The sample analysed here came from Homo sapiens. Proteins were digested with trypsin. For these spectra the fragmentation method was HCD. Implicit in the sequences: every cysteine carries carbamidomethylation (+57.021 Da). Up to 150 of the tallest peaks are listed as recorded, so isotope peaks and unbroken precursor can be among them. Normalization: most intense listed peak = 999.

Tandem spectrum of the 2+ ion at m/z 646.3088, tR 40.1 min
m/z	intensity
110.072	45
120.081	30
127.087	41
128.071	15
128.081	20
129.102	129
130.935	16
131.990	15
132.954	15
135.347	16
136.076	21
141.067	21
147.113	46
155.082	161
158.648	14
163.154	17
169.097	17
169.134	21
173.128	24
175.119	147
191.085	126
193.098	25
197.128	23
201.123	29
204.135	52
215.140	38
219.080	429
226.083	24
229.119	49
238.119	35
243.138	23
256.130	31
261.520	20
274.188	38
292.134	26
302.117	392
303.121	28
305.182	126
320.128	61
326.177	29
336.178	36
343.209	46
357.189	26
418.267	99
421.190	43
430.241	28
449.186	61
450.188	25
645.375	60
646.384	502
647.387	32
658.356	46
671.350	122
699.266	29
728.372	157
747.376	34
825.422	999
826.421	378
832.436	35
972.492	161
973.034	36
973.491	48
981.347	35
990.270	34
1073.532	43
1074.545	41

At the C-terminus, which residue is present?
Arginine, i.e. R.

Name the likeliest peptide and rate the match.
#1 M[Oxidation]ATFPGPGSSPAR - almost certain, 99%

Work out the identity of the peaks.
120.081 imm(F); 155.082 b2-CH4SO; 169.097 PA internal; 175.119 y1; 191.085 a2; 219.080 b2; 256.130 b3-CH4SO; 292.134 a3; 302.117 b3-H2O; 303.121 b3-H2O M+1; 320.128 b3; 336.178 y7++; 343.209 y3; 430.241 y4; 449.186 b4-H2O; 450.188 b4-H2O M+1; 671.350 y7; 728.372 y8; 825.422 y9; 826.421 y9 M+1; 972.492 y10; 973.491 y10 M+1; 1073.532 y11

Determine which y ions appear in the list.
y1, y3, y4, y7, y8, y9, y10 and y11.